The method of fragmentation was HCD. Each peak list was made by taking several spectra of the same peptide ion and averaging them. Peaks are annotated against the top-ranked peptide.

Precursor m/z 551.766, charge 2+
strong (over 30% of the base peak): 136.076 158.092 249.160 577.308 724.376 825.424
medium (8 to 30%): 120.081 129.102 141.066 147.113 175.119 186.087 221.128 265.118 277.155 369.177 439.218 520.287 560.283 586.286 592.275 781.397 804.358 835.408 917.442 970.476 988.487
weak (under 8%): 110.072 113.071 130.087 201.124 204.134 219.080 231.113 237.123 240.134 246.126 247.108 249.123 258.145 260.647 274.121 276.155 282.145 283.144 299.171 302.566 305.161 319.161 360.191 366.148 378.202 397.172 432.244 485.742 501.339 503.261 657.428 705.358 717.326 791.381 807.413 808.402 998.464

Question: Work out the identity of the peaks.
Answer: y1 at 147.11; y2 at 276.16; y3 at 439.22; y4 at 586.29; y5 at 717.33; y6 at 804.36; y7 at 917.44; y8 at 988.49; b2 at 186.09; b3 at 299.17; y1-H2O at 129.10; y1-NH3 at 130.09; y2-H2O at 258.15; y8-H2O at 970.48; y8-H2O++ at 485.74; b3-NH3 at 282.15; b4-NH3 at 369.18; a2 at 158.09; internal SMF at 366.15; imm F at 120.08; imm Y at 136.08

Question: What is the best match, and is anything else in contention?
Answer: NALSMFYEK
Assignment confidence: 0.99
Runners-up: none found

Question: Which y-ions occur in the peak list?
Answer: y1, y2, y3, y4, y5, y6, y7 and y8.

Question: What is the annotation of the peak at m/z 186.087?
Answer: m/z 186.087: b2, the first 2 residues (NA), charge 1+.